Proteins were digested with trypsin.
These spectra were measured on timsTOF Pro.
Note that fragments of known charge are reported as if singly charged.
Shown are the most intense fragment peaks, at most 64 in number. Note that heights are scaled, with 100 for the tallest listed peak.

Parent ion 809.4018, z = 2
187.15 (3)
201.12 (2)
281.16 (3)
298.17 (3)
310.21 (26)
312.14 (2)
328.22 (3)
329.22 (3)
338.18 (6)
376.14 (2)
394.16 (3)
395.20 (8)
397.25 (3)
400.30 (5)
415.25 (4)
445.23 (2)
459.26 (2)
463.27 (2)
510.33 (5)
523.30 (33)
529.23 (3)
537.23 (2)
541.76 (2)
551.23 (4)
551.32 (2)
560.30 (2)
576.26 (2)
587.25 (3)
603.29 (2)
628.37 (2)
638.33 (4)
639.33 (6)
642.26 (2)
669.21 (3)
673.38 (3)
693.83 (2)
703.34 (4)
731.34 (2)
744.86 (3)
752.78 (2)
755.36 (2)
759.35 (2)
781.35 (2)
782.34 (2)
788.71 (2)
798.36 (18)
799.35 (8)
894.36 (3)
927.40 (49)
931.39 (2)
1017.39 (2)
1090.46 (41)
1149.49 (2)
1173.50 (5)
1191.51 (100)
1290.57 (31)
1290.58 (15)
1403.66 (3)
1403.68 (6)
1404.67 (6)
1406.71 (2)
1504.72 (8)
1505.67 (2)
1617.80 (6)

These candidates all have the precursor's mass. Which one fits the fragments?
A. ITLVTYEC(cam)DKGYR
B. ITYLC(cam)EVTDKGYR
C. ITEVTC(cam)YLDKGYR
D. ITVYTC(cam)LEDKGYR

A; ITLVTYEC(cam)DKGYR.

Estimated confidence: confident, 99%
Peak identities:
a2: 187.15
b3-H2O: 310.21
b3: 328.22
y2: 338.18
internal-TYE: 394.16
y3: 395.20
internal-TLVT: 415.25
b5-H2O: 510.33
y4: 523.30
y8-NH3²⁺: 537.23
y9-H2O²⁺: 587.25
b10-H2O²⁺: 603.29
y5: 638.33
b6-H2O: 673.38
y11-NH3²⁺: 693.83
y6: 798.36
y7: 927.40
y8: 1090.46
y9-H2O: 1173.50
y9: 1191.51
y10: 1290.58
y11: 1403.66
y12: 1504.72
precursor: 1617.80